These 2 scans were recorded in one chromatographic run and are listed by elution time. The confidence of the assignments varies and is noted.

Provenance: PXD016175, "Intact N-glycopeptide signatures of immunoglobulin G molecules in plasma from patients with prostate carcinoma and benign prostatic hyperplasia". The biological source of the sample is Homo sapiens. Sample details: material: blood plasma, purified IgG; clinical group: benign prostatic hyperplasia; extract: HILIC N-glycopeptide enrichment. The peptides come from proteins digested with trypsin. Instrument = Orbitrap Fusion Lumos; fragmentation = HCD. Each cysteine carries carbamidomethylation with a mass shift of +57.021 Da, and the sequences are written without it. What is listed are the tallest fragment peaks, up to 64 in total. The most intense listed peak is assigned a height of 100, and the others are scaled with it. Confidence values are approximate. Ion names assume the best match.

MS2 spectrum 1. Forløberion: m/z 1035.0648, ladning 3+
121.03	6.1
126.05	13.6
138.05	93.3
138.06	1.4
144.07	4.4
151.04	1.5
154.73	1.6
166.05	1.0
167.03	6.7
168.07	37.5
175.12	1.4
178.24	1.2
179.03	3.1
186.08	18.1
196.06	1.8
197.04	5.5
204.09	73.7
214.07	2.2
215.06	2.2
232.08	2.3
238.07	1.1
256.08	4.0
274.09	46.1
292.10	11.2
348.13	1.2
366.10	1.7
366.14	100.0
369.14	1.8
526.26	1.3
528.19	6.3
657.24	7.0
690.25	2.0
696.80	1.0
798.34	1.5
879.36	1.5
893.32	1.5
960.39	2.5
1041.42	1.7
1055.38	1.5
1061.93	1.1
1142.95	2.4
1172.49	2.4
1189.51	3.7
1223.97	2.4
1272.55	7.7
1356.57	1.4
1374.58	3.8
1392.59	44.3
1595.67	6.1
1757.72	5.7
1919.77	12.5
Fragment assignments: 175.12 [y1], 526.26 [y4], 369.14 [b3-18], 138.05 [HexNAc fragment], 144.07 [HexNAc fragment], 168.07 [HexNAc-2H2O], 186.08 [HexNAc-H2O], 204.09 [HexNAc], 274.09 [NeuAc-H2O], 292.10 [NeuAc], 366.14 [HexHexNAc], 528.19 [Hex2HexNAc], 657.24 [HexHexNAcNeuAc], 696.80 [Y1^2], 798.34 [Y2^2], 879.36 [Y3^2], 960.39 [Y4^2], 1041.42 [Y5^2], 1189.51 [Y0], 1392.59 [Y1], 1595.67 [Y2], 1757.72 [Y3], 1919.77 [Y4]
Top hit: EEQYN(HexNAc4Hex5NeuAc1)STYR
Estimated confidence: strong
Formula: C123H191N19O73
Cleavages seen: 2 of 8
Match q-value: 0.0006

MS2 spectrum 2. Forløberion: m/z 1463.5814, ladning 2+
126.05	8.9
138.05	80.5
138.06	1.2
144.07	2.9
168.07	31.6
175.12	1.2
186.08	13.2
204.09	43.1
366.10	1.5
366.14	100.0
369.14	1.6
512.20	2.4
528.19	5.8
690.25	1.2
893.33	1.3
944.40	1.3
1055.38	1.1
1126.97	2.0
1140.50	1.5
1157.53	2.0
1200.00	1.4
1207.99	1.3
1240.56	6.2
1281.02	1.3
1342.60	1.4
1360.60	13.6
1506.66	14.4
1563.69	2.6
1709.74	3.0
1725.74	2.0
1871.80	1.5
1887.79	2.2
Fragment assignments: none
Top hit: no peptide assigned